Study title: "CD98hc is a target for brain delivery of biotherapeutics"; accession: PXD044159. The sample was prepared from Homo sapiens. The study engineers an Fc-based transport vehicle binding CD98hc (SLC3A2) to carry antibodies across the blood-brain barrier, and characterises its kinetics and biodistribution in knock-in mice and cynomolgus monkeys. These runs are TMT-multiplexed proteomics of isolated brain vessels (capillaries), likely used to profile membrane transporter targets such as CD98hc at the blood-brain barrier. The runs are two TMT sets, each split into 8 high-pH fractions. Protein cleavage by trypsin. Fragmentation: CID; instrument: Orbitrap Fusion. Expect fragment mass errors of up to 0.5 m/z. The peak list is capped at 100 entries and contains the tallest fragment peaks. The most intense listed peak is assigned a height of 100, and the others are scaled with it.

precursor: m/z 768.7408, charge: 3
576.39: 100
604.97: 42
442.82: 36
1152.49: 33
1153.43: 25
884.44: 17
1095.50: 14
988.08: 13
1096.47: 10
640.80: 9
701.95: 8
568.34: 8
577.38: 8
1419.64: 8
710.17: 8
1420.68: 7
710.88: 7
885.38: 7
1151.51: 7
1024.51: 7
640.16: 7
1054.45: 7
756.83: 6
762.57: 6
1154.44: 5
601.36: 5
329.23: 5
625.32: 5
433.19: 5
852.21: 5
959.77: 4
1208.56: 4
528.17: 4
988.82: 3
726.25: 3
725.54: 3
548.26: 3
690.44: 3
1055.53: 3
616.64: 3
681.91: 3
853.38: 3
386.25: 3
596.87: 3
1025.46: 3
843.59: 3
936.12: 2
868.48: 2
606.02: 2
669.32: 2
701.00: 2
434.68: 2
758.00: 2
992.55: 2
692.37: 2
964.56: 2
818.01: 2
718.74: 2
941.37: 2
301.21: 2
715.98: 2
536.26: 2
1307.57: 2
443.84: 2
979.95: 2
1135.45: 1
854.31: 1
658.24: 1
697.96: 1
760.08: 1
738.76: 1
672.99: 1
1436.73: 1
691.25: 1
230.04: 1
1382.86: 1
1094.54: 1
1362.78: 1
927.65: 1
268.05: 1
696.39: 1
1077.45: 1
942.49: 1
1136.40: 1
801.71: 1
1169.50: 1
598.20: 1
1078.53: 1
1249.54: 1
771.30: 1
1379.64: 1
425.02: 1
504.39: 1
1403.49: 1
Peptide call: (+229.16)-TGPP(+15.99)GPSGISGPP(+15.99)GP(+15.99)P(+15.99)GPAGK(+229.16)
Confidence: 35%
Observed mass: 2303.201 Da
Fragment assignments:
386.25,y(6)++
433.19,y(2)
442.82,y(7)++
568.34,b(11)-H2O++
576.39,y(10)++
601.36,y(4)
604.97,y(11)++
701.95,b(14)-H2O++
710.88,b(14)++
884.44,y(7)
885.38,y(7) M+1
1054.45,y(9)
1055.53,y(9) M+1
1151.51,y(10)
1208.56,y(11)